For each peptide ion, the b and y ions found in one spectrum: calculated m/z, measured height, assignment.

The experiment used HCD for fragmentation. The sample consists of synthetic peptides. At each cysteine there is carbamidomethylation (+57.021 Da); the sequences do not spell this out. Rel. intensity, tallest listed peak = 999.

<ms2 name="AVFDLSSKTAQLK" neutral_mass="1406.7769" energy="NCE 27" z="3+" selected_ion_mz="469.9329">
<masses>975.5833 862.4993 775.4672 688.4352 668.8772 619.3430 560.3402 545.8088 488.2953 459.2926 431.7533 260.1969 171.1128 147.1128</masses>
<heights>20 60 40 20 50 999 40 150 170 10 40 20 130 30</heights>
<assignment>"y9" "y8" "y7" "y6" "y12++" "y11++" "y5" "y10++" "y9++" "y4" "y8++" "y2" "b2" "y1"</assignment>
</ms2>

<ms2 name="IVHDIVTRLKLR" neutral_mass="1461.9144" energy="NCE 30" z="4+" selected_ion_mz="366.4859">
<masses>625.8882 578.3297 557.3588 529.3820 499.8453 465.2456 450.6174 443.3033 417.5946 416.2980 393.7690 350.2187 343.2452 288.2030 233.1264 175.1190</masses>
<heights>170 20 979 50 320 110 260 330 999 20 310 30 20 20 30 120</heights>
<assignment>"y10++" "b5" "y9++" "y4" "y8++" "b4" "y11+++" "y7++" "y10+++" "y3" "y6++" "b3" "y5++" "y2" "b4++" "y1"</assignment>
</ms2>

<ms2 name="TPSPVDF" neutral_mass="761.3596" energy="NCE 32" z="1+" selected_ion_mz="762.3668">
<masses>661.3192 597.2878 564.2664 482.2609 477.2344 383.1925 380.1816 286.1397 281.1132 199.1077 166.0863</masses>
<heights>150 250 170 170 999 120 60 190 160 330 40</heights>
<assignment>"y6" "b6" "y5" "b5" "y4" "b4" "y3" "b3" "y2" "b2" "y1"</assignment>
</ms2>

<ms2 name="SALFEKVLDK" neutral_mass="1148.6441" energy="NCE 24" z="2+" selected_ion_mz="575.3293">
<masses>1003.5459 991.5823 888.5189 878.4982 775.4349 731.4298 676.3665 602.3872 548.2715 531.8134 496.2948 474.2922 439.7527 419.2289 375.2238 272.1605 262.1397 159.0764 147.1128</masses>
<heights>230 230 130 659 100 360 30 180 60 160 999 90 200 90 90 340 200 190 210</heights>
<assignment>"b9" "y8" "b8" "y7" "b7" "y6" "b6" "y5" "b5" "y9++" "y8++" "y4" "y7++" "b4" "y3" "b3" "y2" "b2" "y1"</assignment>
</ms2>

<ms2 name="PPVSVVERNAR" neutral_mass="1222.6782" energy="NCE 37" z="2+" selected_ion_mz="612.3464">
<masses>1126.6327 1049.5739 1029.5800 978.5367 930.5115 843.4796 744.4111 708.3926 645.3427 579.3501 563.8200 525.2905 516.3001 515.2936 480.2816 465.7594 422.2434 381.2133 360.1990 294.1812 246.1561 195.1128 175.1190</masses>
<heights>110 60 60 20 90 30 60 40 30 40 999 10 80 50 40 50 20 70 80 70 30 80 230</heights>
<assignment>"y10" "b10" "y9" "b9" "y8" "y7" "y6" "b7" "y5" "b6" "y10++" "b10++" "y4" "y9++" "b5" "y8++" "y7++" "b4" "y3" "b3" "y2" "b2" "y1"</assignment>
</ms2>

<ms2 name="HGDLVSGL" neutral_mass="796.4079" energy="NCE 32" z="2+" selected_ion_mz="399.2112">
<masses>666.3206 609.2991 522.2671 423.1987 310.1146 276.1554 195.0876 189.1234 132.1019</masses>
<heights>90 60 240 999 709 90 190 539 699</heights>
<assignment>"b7" "b6" "b5" "b4" "b3" "y3" "b2" "y2" "y1"</assignment>
</ms2>

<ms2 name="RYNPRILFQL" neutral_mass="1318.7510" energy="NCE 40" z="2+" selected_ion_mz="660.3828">
<masses>1163.6571 1000.5938 886.5509 594.8354 530.8062 457.2720 443.7791 434.2146 400.7299 344.1879 320.1717 260.1605 132.1019</masses>
<heights>473 473 579 315 368 158 158 999 210 841 263 263 210</heights>
<assignment>"y9" "y8" "y7" "b9++" "b8++" "b7++" "y7++" "b3" "b6++" "b5++" "b2" "y2" "y1"</assignment>
</ms2>

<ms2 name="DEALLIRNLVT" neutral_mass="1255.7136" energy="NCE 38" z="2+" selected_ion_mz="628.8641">
<masses>1137.6626 1038.5942 1012.6514 941.6143 925.5101 828.5302 811.4672 715.4461 602.3621 542.2820 519.8007 463.2587 429.1980 406.2372 316.1139 245.0768 219.1339 120.0655</masses>
<heights>30 220 150 180 390 390 80 320 130 50 20 20 170 20 769 999 70 110</heights>
<assignment>"b10" "b9" "y9" "y8" "b8" "y7" "b7" "y6" "y5" "b5" "b9++" "b8++" "b4" "b7++" "b3" "b2" "y2" "y1"</assignment>
</ms2>

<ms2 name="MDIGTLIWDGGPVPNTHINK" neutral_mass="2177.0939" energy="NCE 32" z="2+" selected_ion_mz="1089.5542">
<masses>1818.9497 1761.9282 1660.8806 1547.7965 1434.7124 1355.6664 1248.6332 1133.6062 1102.5238 1076.5847 1045.5023 1019.5632 966.5205 930.4753 909.9785 830.9439 823.4421 774.4019 744.3961 726.3893 717.8599 631.3120 612.3464 518.2279 511.2987 417.1802 374.2398 360.1588 261.1557 247.0747 147.1128</masses>
<heights>30 20 60 270 699 50 390 599 60 110 40 180 40 40 20 30 999 30 110 120 30 310 80 180 130 60 60 80 110 140 30</heights>
<assignment>"y17" "y16" "y15" "y14" "y13" "b13" "y12" "y11" "b10" "y10" "b9" "y9" "y18++" "b8" "y17++" "y15++" "y7" "y14++" "b7" "y6" "y13++" "b6" "y5" "b5" "y4" "b4" "y3" "b3" "y2" "b2" "y1"</assignment>
</ms2>

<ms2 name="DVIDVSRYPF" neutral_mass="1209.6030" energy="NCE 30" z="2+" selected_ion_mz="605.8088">
<masses>996.5149 948.4785 883.4308 785.4152 768.4039 669.3355 582.3035 498.7611 443.2137 426.2024 328.1867 263.1390 215.1026</masses>
<heights>500 180 999 160 410 549 80 50 160 70 80 390 619</heights>
<assignment>"y8" "b8" "y7" "b7" "y6" "y5" "y4" "y8++" "b4" "y3" "b3" "y2" "b2"</assignment>
</ms2>

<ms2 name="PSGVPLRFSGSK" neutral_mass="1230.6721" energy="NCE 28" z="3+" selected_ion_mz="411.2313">
<masses>891.5047 794.4519 567.8170 543.2905 524.3009 499.7745 495.7902 446.2560 378.1983 341.1819 291.1663 242.1135 234.1448 185.0921 147.1128</masses>
<heights>290 10 999 10 220 10 50 669 10 60 20 50 20 70 60</heights>
<assignment>"y8" "y7" "y11++" "b11++" "y10++" "b10++" "y9++" "y8++" "y4" "b4" "y3" "b3" "y2" "b2" "y1"</assignment>
</ms2>

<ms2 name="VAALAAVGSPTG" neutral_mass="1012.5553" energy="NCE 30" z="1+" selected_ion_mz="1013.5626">
<masses>740.4301 659.3359 653.3981 596.3766 588.2988 517.2617 497.3082 426.2711 418.1932 361.1718 355.2340 274.1397 242.1499 177.0870 171.1128</masses>
<heights>70 20 120 220 80 140 999 659 30 110 280 480 280 20 60</heights>
<assignment>"b9" "y8" "b8" "b7" "y7" "y6" "b6" "b5" "y5" "y4" "b4" "y3" "b3" "y2" "b2"</assignment>
</ms2>